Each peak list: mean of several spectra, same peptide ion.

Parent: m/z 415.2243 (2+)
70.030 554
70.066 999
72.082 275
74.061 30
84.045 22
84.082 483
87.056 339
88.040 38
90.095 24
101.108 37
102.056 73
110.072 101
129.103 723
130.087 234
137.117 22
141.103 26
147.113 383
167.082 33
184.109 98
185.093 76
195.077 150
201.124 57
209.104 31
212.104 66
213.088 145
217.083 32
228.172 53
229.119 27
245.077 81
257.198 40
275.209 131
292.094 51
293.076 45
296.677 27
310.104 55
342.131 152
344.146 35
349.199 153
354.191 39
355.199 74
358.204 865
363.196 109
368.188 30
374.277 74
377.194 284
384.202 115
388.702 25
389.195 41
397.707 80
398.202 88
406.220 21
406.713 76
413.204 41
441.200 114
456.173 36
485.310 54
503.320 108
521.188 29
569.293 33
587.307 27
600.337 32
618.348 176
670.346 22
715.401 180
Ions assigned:
70.066,immonium P
72.082,immonium V
84.045,immonium E-H2O
84.082,immonium K-NH3
87.056,a1
88.040,immonium D
101.108,immonium K
102.056,immonium E
129.103,y1-H2O
130.087,y1-NH3
147.113,y1
184.109,a2
185.093,int PD-CO
195.077,b2-NH3
201.124,int EV-CO
212.104,b2
213.088,int PD
217.083,int DE-CO
228.172,int VK
229.119,int EV
245.077,int DE
257.198,y2-H2O
275.209,y2
310.104,b3-NH3
342.131,int PDE
344.146,int DEV
349.199,y6-H2O²⁺
358.204,y6²⁺
374.277,y3
406.220,p-H2O²⁺
406.713,p-NH3²⁺
441.200,int PDEV
456.173,b4
485.310,y4-H2O
503.320,y4
569.293,int PDEVK
600.337,y5-H2O
618.348,y5
715.401,y6
Interpretation: NPDEVKK
Posterior probability: 99%
Elemental formula: C35H60N10O13; Cleavages seen: 6 of 6; Species: Mus musculus

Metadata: Sample from Mus musculus. The technique used to fragment the peptides was HCD.